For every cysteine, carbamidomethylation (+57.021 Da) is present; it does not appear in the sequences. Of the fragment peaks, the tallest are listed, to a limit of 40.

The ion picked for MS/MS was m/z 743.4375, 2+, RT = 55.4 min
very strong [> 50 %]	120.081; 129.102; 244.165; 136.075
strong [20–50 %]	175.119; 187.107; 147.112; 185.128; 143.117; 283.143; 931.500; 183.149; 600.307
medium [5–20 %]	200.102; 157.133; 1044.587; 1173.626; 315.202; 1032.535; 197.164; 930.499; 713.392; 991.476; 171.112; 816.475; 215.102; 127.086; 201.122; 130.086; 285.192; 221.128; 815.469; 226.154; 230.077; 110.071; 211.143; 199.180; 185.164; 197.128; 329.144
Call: KVLIGDEFNLLPK
Conf.: 90%
Modifications: none
Chemical formula: C70H116N16O19
Calculated mass: 1484.8603 Da
Matched intensity: 38%
Protein: Heat shock protein 90 (PTTT1_LOCUS36965, A0A8J9SS28)
Taxon: Phaeodactylum tricornutum
Order not fixed by the main ion series: K1-I4, G5-L11
Peak labels: y_1 (147.112), y_2 (244.165), y_9 (1032.535), y_1-H2O (129.102), y_1-NH3 (130.086), y_2-H2O (226.154), b_2-NH3 (211.143), immonium F (120.081)

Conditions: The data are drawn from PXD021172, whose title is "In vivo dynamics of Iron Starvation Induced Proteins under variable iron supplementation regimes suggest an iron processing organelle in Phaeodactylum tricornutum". Species sampled: Phaeodactylum tricornutum. Experimental condition: material: cells. Digestion of the proteins employed trypsin. Tandem mass spectra were obtained on Q Exactive Plus.